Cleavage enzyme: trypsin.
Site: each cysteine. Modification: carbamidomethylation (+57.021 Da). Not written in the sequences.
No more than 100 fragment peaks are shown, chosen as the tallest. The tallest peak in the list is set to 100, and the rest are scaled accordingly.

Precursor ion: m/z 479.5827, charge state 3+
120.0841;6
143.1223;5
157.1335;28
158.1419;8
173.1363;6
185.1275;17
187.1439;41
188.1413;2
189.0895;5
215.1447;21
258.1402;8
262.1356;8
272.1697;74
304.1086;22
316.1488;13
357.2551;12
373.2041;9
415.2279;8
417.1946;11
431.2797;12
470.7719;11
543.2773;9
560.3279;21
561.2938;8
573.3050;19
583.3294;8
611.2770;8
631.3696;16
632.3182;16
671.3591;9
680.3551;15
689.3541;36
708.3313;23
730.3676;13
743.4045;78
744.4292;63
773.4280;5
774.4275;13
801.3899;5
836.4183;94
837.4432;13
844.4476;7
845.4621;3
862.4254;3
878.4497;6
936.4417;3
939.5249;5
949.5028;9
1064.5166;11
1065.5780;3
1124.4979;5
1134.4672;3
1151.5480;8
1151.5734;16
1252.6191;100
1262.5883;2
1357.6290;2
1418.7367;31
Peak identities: 431.2797 [y_3], 689.3541 [y_5], 836.4183 [y_6], 949.5028 [y_7], 1064.5166 [y_8], 1151.5734 [y_9], 1252.6191 [y_10], 185.1275 [b_2], 373.2041 [b_4], 543.2773 [y_4-17], 671.3591 [y_5-18], 730.3676 [b_7-18], 157.1335 [a_2], 316.1488 [internal SDI], 417.1946 [internal LTSD]
Proposed sequence: ALTSDIFEEQRK
How sure: confident, 99%
Formula: C62H101N17O22; Calculated monoisotopic mass: 1435.7307 Da; Precursor mass error: -3.1 ppm; Matched intensity: 38%; Bonds covered: 7 of 11